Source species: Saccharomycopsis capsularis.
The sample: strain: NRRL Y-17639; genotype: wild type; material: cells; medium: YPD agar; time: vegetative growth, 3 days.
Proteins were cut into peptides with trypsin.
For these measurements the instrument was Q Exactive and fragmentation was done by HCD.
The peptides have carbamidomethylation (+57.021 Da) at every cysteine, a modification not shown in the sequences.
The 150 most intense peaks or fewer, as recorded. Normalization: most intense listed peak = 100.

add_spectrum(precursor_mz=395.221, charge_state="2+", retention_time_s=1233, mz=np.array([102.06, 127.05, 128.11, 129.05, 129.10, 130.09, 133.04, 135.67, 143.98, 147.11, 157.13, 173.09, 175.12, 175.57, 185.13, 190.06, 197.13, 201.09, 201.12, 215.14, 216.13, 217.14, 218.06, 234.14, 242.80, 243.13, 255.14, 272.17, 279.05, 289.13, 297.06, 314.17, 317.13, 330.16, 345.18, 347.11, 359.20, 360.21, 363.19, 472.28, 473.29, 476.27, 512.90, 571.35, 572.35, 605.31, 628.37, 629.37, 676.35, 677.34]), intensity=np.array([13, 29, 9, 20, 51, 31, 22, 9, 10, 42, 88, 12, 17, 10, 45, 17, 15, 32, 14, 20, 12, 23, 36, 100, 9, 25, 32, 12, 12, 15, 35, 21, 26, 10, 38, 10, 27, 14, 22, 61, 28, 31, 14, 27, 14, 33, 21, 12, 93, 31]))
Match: IAEIESK
Estimated confidence: firm
Other contenders: none in contention
PTMs: none
Chemical formula: C34H60N8O13
Share of listed intensity explained: 53%
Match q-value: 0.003
Order taken from the database: none
Annotated peaks:
mz,ion
102.06,immonium E
129.10,y1-H2O
130.09,y1-NH3
147.11,y1
157.13,a2
173.09,internal AE-CO
185.13,b2
201.09,internal AE
215.14,internal EI-CO
216.13,y2-H2O
234.14,y2
243.13,internal EI
314.17,b3
330.16,y6-NH3^2
345.18,y3-H2O
363.19,y3
476.27,y4
605.31,y5
676.35,y6